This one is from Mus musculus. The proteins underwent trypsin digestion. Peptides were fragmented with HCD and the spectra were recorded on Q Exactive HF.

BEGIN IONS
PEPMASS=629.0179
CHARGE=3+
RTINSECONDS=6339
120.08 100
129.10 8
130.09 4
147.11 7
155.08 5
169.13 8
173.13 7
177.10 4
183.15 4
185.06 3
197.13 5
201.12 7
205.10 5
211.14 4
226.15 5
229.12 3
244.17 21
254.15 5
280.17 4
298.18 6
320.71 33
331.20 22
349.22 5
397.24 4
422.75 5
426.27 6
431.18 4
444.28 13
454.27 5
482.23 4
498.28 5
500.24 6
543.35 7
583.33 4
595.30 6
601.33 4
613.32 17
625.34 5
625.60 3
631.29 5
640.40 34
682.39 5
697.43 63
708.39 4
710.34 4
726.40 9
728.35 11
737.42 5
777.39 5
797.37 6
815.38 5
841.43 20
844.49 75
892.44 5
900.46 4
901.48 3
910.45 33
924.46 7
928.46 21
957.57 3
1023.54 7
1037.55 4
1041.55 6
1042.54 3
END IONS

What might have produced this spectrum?
LPSISDLDSIFGPVLSPK (99%)

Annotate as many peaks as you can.
120.08 is Imm-F, 129.10 is y1-H2O, 130.09 is y1-NH3, 147.11 is y1, 155.08 is int GP, 169.13 is int PV-CO, 173.13 is int SI-CO, 177.10 is int FG-CO, 183.15 is a2, 197.13 is int PV, 201.12 is int SI, 205.10 is int FG, 211.14 is b2, 226.15 is y2-H2O, 229.12 is int DL, 244.17 is y2, 254.15 is int GPV, 280.17 is b3-H2O, 298.18 is b3, 320.71 is y6²⁺, 331.20 is y3, 349.22 is y7²⁺, 397.24 is int PVLS, 422.75 is y8²⁺, 426.27 is y4-H2O, 431.18 is int SDLD, 444.28 is y4, 543.35 is y5, 595.30 is b6-H2O, 613.32 is b6, 640.40 is y6, 697.43 is y7, 708.39 is b7-H2O, 726.40 is b7, 841.43 is b8, 844.49 is y8, 900.46 is a9, 910.45 is b9-H2O, 928.46 is b9, 957.57 is y9, 1023.54 is b10-H2O, 1041.55 is b10

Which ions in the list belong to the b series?
b2, b3, b6, b7, b8, b9 and b10.

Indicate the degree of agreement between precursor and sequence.
The theoretical value, m/z 629.0154, yields a relative error of +3.9 ppm.